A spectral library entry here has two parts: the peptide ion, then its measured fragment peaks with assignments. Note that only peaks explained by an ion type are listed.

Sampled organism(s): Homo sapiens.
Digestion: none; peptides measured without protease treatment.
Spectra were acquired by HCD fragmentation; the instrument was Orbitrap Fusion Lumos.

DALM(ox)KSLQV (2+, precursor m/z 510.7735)
118.0864(37)(y1) 159.0765(100)(a2) 187.0714(85)(b2)
228.1342(54)(y2-H2O) 229.1183(56)(y2-NH3) 246.1448(26)(y2)
261.1269(14)(int LM(ox)) 276.1376(24)(int M(ox)K) 300.1555(47)(b3)
342.2027(24)(y3-NH3) 409.2278(21)(y7-NH3^2) 417.7410(34)(y7^2)
447.1909(32)(b4) 457.2779(13)(int KSLQ) 476.2537(20)(int LM(ox)KS)
557.3284(19)(y5-NH3) 574.3561(45)(y5) 575.2869(13)(b5)
644.3078(29)(b6-H2O) 657.3928(20)(y6-CH4SO) 662.3172(48)(b6)
704.3651(34)(y6-NH3) 721.3922(84)(y6) 757.3916(51)(b7-H2O)
770.4777(15)(y7-CH4SO) 775.4023(43)(b7) 817.4498(16)(y7-NH3)
834.4760(41)(y7) 903.4601(28)(b8)
P(correct): 0.99

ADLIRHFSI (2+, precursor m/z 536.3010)
110.0713(7)(Imm-H) 120.0809(73)(Imm-F) 132.1020(11)(y1)
159.0764(9)(a2) 187.0713(13)(b2) 201.1230(7)(y2-H2O)
207.1129(10)(int FS-CO) 219.1339(32)(y2) 235.1076(18)(int FS)
300.1554(19)(b3) 353.7033(24)(b6^2) 377.7213(17)(y6-H2O^2)
386.7268(7)(y6^2) 413.2399(46)(b4) 427.2375(33)(b7^2)
434.2638(8)(y7-H2O^2) 443.2690(32)(y7^2) 461.7480(24)(b8-H2O^2)
470.7535(59)(b8^2) 500.7822(16)(y8^2) 520.3361(7)(int LIRH)
527.2957(23)(p-H2O^2) 569.3409(32)(b5) 641.3521(7)(y5-H2O)
659.3629(40)(y5) 678.4047(11)(a6) 706.3998(100)(b6)
754.4387(8)(y6-H2O) 772.4475(48)(y6) 853.4675(22)(b7)
885.5320(30)(y7) 940.4999(9)(b8) 1000.5555(13)(y8)
P(correct): 0.99

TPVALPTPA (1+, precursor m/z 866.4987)
169.1337(9)(int PV-CO) 171.1129(10)(a2) 187.1077(76)(y2)
197.1281(12)(int PV) 199.1077(12)(b2) 268.1650(23)(int PVA)
270.1449(4)(y3-H2O) 288.1553(5)(y3) 298.1757(23)(b3)
312.1914(6)(int LPT) 341.2190(8)(a4) 351.2032(13)(b4-H2O)
367.1972(9)(y4-H2O) 369.2129(100)(b4) 381.2496(12)(int PVAL)
383.2291(4)(int ALPT) 385.2073(27)(y4) 454.3026(23)(a5)
464.2866(32)(b5-H2O) 482.2974(34)(b5) 498.2928(5)(y5)
579.3487(6)(b6) 680.3987(5)(b7)
P(correct): 0.99

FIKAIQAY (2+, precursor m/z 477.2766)
120.0809(55)(Imm-F) 136.0758(64)(Imm-Y) 182.0813(100)(y1)
233.1648(47)(a2) 253.1184(32)(y2) 261.1599(8)(b2)
313.1876(12)(int AIQ) 313.2233(7)(int IKA) 351.2207(5)(b6^2)
363.1650(6)(y3-H2O) 384.2258(6)(int AIQA) 441.2817(12)(int KAIQ)
460.2922(19)(b4) 573.3765(11)(b5) 676.3666(8)(y6-NH3)
693.3933(30)(y6) 701.4407(13)(b6) 772.4738(10)(b7)
P(correct): 0.99

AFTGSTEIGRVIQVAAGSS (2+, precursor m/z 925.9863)
120.0807(67)(Imm-F) 191.1177(58)(a2) 193.0816(28)(y2)
219.1128(35)(b2) 232.0911(26)(y3-H2O) 287.1356(36)(int AAGS)
299.1712(35)(int QVA) 341.2188(31)(int VIQ) 446.2053(45)(b5-H2O)
560.2932(67)(b11^2) 671.8614(35)(b13-H2O^2) 672.3627(37)(b13-H2O^2+i)
680.8629(55)(b13^2) 1044.5808(47)(y11) 1119.5813(87)(b11)
1232.6595(89)(b12) 1360.7196(77)(b13) 1361.7267(79)(b13+i)
1431.7897(100)(a14) 1459.7900(74)(b14) 1502.8412(36)(a15)
1530.8259(60)(b15)
P(correct): 0.99

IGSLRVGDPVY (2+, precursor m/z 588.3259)
136.0757(34)(Imm-Y) 171.1129(7)(b2) 182.0812(37)(y1)
378.2031(7)(y3) 399.7271(10)(b8^2) 448.2529(8)(b9^2)
780.4368(24)(b8-H2O) 798.4473(100)(b8) 895.5005(40)(b9)
966.5753(15)(a10) 994.5681(34)(b10) 1005.5330(8)(y9)
1062.5632(16)(y10)
P(correct): 0.99